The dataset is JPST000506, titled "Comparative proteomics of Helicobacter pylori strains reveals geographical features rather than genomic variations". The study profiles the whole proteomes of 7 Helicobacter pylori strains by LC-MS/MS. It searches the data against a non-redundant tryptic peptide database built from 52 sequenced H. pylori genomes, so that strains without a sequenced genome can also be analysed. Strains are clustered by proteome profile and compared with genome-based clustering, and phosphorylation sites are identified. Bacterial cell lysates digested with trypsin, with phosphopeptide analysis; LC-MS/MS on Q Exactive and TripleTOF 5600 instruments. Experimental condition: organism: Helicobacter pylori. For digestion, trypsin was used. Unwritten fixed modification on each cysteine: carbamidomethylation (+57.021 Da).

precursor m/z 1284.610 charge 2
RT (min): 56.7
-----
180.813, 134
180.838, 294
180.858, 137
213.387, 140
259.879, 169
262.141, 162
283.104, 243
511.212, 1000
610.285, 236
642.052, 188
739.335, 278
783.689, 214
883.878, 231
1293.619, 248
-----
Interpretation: (-17.03)-QGNLDVELEFFQTNFEGEIIDK (very likely, 90%)
Mods: cyclisation to pyroglutamate on the N-terminus
Formula: C116H170N26O40
Bond coverage: 6 of 21
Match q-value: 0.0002
Order not fixed by the main ion series: Q1-N3, L4-D5, L8-F11, Q12-I20, D21-K22
Fragment annotation: 511.212 -> b5, 739.335 -> b7, 1293.619 -> y11, 283.104 -> b3, 610.285 -> b6, 262.141 -> y2